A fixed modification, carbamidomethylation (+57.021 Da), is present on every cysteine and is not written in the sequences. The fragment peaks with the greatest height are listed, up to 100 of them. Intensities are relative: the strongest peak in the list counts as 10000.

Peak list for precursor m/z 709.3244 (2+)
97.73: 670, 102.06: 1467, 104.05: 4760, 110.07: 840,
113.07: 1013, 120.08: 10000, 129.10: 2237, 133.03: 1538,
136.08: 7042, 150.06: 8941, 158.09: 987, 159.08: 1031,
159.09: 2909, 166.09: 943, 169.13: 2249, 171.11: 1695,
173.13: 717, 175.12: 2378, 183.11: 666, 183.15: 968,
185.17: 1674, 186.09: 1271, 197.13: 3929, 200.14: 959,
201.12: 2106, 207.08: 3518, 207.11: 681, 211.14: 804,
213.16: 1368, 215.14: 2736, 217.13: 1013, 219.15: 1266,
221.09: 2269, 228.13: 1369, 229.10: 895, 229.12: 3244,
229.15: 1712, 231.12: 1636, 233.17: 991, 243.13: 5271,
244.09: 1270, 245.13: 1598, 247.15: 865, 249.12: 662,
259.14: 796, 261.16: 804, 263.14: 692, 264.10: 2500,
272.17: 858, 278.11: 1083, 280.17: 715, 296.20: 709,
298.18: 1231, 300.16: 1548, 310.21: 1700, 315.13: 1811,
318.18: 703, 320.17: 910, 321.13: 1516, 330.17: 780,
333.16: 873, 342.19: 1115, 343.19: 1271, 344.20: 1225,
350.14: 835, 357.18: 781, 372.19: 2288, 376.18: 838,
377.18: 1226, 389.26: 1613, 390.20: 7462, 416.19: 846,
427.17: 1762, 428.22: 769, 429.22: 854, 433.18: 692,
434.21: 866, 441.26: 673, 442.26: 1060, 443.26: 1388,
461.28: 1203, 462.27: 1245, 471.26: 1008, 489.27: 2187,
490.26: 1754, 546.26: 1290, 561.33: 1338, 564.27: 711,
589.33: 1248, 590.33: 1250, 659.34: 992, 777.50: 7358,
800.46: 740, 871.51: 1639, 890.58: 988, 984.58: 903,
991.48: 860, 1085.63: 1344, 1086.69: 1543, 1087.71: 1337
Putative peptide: LGEYTIDQAYGGM
Estimated confidence: 0.99
Modified residues: none
Molecular formula: C62H92N14O22S
Theoretical neutral mass: 1416.6231 Da
Precursor mass error: +7.8 ppm
Matched intensity: 25%
Protein match: Citrate synthase (NEMVEDRAFT_v1g82156, A7RI62)
Stretches of unproven order: L1-G2, Y4-T5, I6-A9
Fragment assignments: imm(E) = 102.06; imm(M) = 104.05; imm(Y) = 136.08; y1 = 150.06; b2 = 171.11; y2 = 207.08; y3 = 264.10; YGG internal = 278.11; b3 = 300.16; DQA internal = 315.13; TID internal = 330.17; GEY internal = 350.14; IDQ internal = 357.18; y4 = 427.17; IDQA internal = 428.22; b5-H2O = 546.26; b5 = 564.27; b6-H2O = 659.34; b9 = 991.48

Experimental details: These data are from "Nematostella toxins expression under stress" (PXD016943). Sample origin: Nematostella vectensis. Recorded for this sample: material: whole polyps (3 females pooled); strain: North Carolina population; treatment: control (20 °C, normal conditions). The peptides come from proteins digested with trypsin. Fragment spectra were generated by HCD and measured on Q Exactive.